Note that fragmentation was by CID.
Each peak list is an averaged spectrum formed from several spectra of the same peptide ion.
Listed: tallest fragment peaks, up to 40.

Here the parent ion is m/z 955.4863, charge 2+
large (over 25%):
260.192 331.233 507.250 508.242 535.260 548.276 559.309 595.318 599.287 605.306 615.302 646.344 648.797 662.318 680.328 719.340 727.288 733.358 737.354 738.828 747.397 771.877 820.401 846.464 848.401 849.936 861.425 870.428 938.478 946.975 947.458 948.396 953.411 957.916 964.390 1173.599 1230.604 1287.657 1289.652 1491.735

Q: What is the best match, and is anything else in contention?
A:
1. VATFGFGGPTEVTSGGNALK 0.99

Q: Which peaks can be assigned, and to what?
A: y9 = 846.464 | y12 = 1173.599 | y18++ = 870.428 | precursor-NH3++ = 946.975 | b7 = 680.328 | y8 = 747.397 | y13 = 1230.604 | y14 = 1287.657 | y6 = 559.309 | y7 = 646.344 | b8-H2O = 719.340 | b7-H2O = 662.318 | b8 = 737.354 | b6-H2O = 605.306 | y18-H2O++ = 861.425 | y3 = 331.233 | y2 = 260.192 | y16 = 1491.735